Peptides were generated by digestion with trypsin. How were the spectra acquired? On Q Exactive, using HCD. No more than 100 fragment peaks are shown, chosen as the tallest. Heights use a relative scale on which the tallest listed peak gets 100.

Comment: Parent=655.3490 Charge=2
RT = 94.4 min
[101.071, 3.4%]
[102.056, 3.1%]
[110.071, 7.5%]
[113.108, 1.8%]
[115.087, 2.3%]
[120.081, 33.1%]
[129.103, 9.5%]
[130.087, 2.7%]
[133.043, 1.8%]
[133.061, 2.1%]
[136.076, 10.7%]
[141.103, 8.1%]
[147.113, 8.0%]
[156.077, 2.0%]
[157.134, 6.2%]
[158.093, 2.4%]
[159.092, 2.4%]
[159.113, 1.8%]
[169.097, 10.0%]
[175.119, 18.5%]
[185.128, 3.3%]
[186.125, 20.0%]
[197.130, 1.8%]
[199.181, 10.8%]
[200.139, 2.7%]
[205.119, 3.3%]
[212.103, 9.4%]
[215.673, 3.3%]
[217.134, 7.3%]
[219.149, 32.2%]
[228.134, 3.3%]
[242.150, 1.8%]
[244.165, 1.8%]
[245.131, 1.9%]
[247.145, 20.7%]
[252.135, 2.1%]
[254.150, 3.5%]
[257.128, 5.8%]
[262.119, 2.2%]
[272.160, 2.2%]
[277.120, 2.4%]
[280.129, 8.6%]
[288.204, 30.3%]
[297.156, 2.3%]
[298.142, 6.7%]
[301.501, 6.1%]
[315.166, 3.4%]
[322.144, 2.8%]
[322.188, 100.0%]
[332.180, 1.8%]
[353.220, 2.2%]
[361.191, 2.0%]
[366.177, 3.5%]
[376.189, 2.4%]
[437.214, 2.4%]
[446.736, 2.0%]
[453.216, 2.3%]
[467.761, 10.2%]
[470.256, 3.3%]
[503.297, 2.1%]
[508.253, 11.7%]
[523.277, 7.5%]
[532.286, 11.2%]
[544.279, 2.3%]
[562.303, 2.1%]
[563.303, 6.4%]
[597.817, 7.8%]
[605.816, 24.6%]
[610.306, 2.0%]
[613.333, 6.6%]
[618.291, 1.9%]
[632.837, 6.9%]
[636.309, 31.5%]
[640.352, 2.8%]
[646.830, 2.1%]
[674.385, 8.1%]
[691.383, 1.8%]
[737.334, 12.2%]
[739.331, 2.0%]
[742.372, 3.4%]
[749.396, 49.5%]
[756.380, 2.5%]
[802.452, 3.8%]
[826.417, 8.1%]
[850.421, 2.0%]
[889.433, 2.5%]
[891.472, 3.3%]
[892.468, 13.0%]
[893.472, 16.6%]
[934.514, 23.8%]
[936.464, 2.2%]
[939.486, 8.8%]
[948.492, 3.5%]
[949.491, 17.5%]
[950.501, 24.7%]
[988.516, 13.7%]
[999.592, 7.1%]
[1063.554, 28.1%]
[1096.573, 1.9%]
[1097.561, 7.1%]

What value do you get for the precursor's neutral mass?
First m/z − 1.00728, then × 2: 1308.683 Da.

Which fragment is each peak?
175.119 → y(1) +R
322.188 → y(2) +F
437.214 → y(3) +D
508.253 → y(4) +A
636.309 → y(5) +Q
749.396 → y(6) +L
934.514 → y(7) +K(+57.02)
467.761 → y(7) 2+
1063.554 → y(8) +E
532.286 → y(8) 2+
605.816 → y(9) 2+ +F
247.145 → b(2) +VF
376.189 → b(3) +E
674.385 → b(5) +K(+57.02)L
802.452 → b(6) +Q
988.516 → b(8) +AD
158.093 → y(1)-NH3
523.277 → y(8)-H2O 2+
544.279 → b(4)-NH3
219.149 → a(2)
646.830 → p-NH3 2+
242.150 → int(LQ)
277.120 → int(FE)
297.156 → int(EK(+57.02)-H2O)
315.166 → int(EK(+57.02))
101.071 → Imm-Q
102.056 → Imm-E
120.081 → Imm-F

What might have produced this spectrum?
VFEK(+57.02)LQADFR (90%)

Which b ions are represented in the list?
b2, b3, b5, b6 and b8.